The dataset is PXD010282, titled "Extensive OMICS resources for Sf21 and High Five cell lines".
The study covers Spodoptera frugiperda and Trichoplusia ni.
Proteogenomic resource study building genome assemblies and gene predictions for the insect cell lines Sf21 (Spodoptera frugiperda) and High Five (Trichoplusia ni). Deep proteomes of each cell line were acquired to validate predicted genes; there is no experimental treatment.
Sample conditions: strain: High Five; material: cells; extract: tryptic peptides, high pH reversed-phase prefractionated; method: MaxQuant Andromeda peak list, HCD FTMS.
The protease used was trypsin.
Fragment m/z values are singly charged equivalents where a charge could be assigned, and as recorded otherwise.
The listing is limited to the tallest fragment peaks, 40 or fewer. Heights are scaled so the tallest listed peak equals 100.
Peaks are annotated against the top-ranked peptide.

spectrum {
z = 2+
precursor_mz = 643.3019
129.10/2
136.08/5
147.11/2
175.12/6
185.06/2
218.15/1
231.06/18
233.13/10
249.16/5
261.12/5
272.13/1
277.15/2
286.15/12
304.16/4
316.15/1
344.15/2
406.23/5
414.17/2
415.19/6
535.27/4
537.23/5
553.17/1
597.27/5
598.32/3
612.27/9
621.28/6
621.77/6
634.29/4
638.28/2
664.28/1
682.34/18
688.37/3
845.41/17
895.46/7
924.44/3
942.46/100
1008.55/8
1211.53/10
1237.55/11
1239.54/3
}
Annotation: y8 = 942.46; y6 = 682.34; b2 = 231.06; y7 = 845.41; internal PY-CO = 233.13; internal PY = 261.12; imm(Y) = 136.08; internal PYFE = 537.23; y4 = 406.23; y5 = 535.27; precursor-H2O++ = 634.29; y8-H2O = 924.44; internal PYFET = 638.28; y1 = 147.11; y1-H2O = 129.10; b3 = 344.15; a3 = 316.15; y2 = 218.15
Candidate peptides:
1. N(deam)DIPYFETSAK (confident, 98%)
Chemical formula: C58H84N12O21 | Precursor error: +1.4 ppm | Intensity explained: 64% | Backbone bonds with an ion: 8 of 10 | Observed mass: 1284.589 Da | Order taken from the database: N1-D2, T8-S9